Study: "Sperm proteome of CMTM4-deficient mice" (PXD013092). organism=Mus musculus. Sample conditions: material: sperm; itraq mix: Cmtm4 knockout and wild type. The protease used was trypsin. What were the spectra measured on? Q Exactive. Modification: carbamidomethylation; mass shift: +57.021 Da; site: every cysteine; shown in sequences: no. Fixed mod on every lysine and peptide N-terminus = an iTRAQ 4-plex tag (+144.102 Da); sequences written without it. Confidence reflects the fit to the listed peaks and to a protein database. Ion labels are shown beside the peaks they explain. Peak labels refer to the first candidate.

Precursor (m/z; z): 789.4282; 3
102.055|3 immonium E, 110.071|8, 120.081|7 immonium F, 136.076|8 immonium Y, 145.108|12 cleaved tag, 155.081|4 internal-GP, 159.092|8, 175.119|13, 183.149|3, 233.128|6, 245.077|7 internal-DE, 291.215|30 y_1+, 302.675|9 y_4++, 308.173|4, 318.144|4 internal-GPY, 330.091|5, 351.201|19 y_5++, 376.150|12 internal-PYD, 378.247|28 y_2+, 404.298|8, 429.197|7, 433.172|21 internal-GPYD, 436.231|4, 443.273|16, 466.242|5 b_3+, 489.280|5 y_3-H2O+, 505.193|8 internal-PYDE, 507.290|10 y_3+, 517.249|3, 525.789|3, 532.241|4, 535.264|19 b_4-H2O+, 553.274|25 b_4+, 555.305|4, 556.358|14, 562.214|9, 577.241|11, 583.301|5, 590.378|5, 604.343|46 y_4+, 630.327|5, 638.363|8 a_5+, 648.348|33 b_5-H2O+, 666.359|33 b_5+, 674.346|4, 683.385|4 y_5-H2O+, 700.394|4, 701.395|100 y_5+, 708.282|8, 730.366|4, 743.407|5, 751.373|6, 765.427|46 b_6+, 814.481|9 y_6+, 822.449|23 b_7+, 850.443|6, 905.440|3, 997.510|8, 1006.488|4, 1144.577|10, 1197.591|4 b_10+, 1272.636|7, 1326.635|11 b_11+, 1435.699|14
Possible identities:
- FSSSIVGPYDEIILPPESK (99%)
Chemical formula: C104[13C]6H172N22[15N]2O33
Monoisotopic mass: 2365.2661 Da
Error: -1.4 ppm
Explained intensity: 71%